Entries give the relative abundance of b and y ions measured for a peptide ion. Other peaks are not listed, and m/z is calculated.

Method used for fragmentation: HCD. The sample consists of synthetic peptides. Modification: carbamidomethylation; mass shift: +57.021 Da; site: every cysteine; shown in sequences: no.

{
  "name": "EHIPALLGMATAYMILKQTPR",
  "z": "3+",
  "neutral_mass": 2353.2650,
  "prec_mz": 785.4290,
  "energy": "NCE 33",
  "mz": [175.1190,267.1088,272.1717,373.2194,380.1928,501.2780,575.3260,629.3729,661.3668,696.8870,742.4570,774.4509,790.9180,831.4723,847.4600,855.5411,904.0021,939.5206,986.5815,988.0470,1044.5890,1149.6449,1220.6820,1321.7296,1392.7667,1523.8073,1580.8287,1693.9128],
  "int": [600,9999,700,400,7699,800,600,1300,500,300,1400,300,800,500,1000,1000,700,400,1400,4199,500,1500,1200,1600,1100,300,1100,200],
  "assignment": ["y1","b2","y2","y3","b3","y4","y9²⁺","y5","b6","y12²⁺","y6","b7","y14²⁺","b8","y15²⁺","y7","y16²⁺","y17²⁺","y8","y18²⁺","y19²⁺","y9","y10","y11","y12","y13","y14","y15"]
}

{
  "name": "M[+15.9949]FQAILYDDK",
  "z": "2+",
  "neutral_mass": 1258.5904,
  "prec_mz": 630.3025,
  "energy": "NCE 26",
  "mz": [147.1128,262.1397,295.1111,377.1667,423.1697,483.2505,494.2068,540.2300,607.2908,653.3141,720.3749,766.3981,837.4352,965.4938,1112.5623],
  "int": [3776,3332,3999,2888,3332,2444,1999,4887,1333,7997,1111,5776,9999,7778,2888],
  "assignment": ["y1","y2","b2","y3","b3","y8²⁺","b4","y4","b5","y5","b6","y6","y7","y8","y9"]
}

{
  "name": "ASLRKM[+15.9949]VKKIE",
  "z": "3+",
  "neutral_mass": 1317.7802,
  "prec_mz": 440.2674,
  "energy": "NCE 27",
  "mz": [148.0604,159.0764,428.2616,524.3208,529.8288,556.3566,580.8629,586.3708,624.3788],
  "int": [7143,1428,1428,1428,2856,2856,7143,4284,9999],
  "assignment": ["y1","b2","b4","y8²⁺","b9²⁺","b5","y9²⁺","b10²⁺","y10²⁺"]
}

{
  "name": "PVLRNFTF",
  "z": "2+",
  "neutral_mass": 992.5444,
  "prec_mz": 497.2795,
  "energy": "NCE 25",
  "mz": [166.0863,197.1284,267.1339,290.6819,310.2125,364.2161,414.2024,414.7400,580.3566,684.3464,727.4250,797.4304,828.4727,896.4988],
  "int": [4899,3300,2400,200,400,2900,100,6601,600,1100,3899,9999,4599,3701],
  "assignment": ["y1","b2","y2","b5²⁺","b3","b6²⁺","y3","b7²⁺","b5","y5","b6","y6","b7","y7"]
}

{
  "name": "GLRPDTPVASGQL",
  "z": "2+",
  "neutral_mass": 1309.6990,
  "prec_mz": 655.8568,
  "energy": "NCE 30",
  "mz": [132.1019,171.1128,260.1605,317.1819,327.2139,369.2007,404.2140,418.7349,454.2534,475.2511,497.7694,526.2802,539.2936,590.3094,640.3413,671.3723,737.3940,836.4625,907.4996,984.4996,994.5316,1051.5531,1179.6117],
  "int": [900,400,1899,1400,2500,1700,1200,1500,2800,2300,2199,1000,2900,1100,3701,1700,400,9999,8798,500,4699,3798,1000],
  "assignment": ["y1","b2","y2","y3","b3","b7²⁺","y4","b8²⁺","b9²⁺","y5","b10²⁺","b11²⁺","b5","b12²⁺","b6","y7","b7","b8","b9","y10","b10","b11","b12"]
}

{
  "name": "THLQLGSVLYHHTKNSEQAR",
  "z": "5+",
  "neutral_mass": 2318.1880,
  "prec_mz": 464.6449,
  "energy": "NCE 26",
  "mz": [175.1190,239.1139,240.6319,246.1561,297.1739,325.6847,352.1979,357.5161,374.2146,403.2024,416.7172,457.5569,467.2411,480.2565,495.2515,503.2572,528.2744,535.7705,557.2850,576.2922,590.2892,593.3406,604.3000,613.9869,650.3621,685.8316,704.3322,737.3940,742.3737,791.9079,832.4272,863.9346,933.4749,1070.5337],
  "int": [800,3100,700,100,200,200,2600,600,800,1000,500,1999,800,9999,7099,600,3601,2300,5497,8500,1100,600,3300,1000,700,4499,1600,200,4899,1000,300,600,600,300],
  "assignment": ["y1","b2","b4²⁺","y2","b5²⁺","b6²⁺","b3","y9³⁺","y3","y10³⁺","y7²⁺","y11³⁺","y8²⁺","b4","y12³⁺","y4","y13³⁺","y9²⁺","y14³⁺","y15³⁺","y5","b5","y10²⁺","y16³⁺","b6","y11²⁺","y6","b7","y12²⁺","y13²⁺","y7","y15²⁺","y8","y9"]
}

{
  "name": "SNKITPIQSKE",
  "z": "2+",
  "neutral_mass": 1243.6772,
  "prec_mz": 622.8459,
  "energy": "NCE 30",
  "mz": [148.0604,202.0822,276.1554,330.1772,363.1874,443.2613,491.2460,522.3084,544.3090,549.3193,579.3299,604.3301,701.3828,754.4457,802.4305,882.5043,915.5146,969.5364,1043.6095],
  "int": [1296,1666,2037,3518,2778,5927,2221,3518,4074,555,741,1296,8886,741,9999,1852,6113,741,926],
  "assignment": ["y1","b2","y2","b3","y3","b4","y4","y9²⁺","b5","b10²⁺","y10²⁺","y5","y6","b7","y7","b8","y8","b9","y9"]
}

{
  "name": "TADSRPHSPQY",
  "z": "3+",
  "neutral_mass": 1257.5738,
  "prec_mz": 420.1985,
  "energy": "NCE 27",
  "mz": [173.0921,182.0812,288.1190,310.1397,383.1855,407.1925,426.7016,475.2279,486.2383,494.2245,531.2521,539.2573,543.7518,579.2703,628.3049,765.3638,852.3959],
  "int": [3899,9999,700,500,2700,2199,5000,4199,900,800,1000,8100,2099,1899,300,1899,3601],
  "assignment": ["b2","y1","b3","y2","b7²⁺","y3","b8²⁺","b9²⁺","y8²⁺","y4","b5","b10²⁺","y9²⁺","y10²⁺","b6","b7","b8"]
}

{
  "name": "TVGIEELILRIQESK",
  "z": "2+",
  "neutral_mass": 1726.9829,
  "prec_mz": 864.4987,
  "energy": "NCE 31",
  "mz": [147.1128,201.1234,234.1448,258.1448,363.1874,371.2289,491.2460,604.3301,629.3141,679.3879,735.9299,742.3981,760.4312,764.4407,813.9749,855.4822,873.5153,968.5663,986.5993,1099.6833,1124.6674,1228.7260,1237.7515,1357.7686,1365.8101,1494.8527,1527.8740],
  "int": [1300,3200,4299,4099,1300,1100,1300,1400,900,1100,1400,900,2700,9999,1400,4599,3701,400,3601,3200,1700,3000,1300,5000,1700,2400,2700],
  "assignment": ["y1","b2","y2","b3","y3","b4","y4","y5","b6","y11²⁺","y12²⁺","b7","y6","y13²⁺","y14²⁺","b8","y7","b9","y8","y9","b10","y10","b11","y11","b12","b13","y13"]
}

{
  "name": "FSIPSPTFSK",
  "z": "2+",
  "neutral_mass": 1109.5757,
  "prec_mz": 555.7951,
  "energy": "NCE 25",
  "mz": [235.1077,348.1918,382.2029,438.7449,579.3137,666.3457,763.3985,876.4825,963.5146],
  "int": [1200,200,1999,1200,500,400,9999,500,400],
  "assignment": ["b2","b3","y7²⁺","y8²⁺","y5","y6","y7","y8","y9"]
}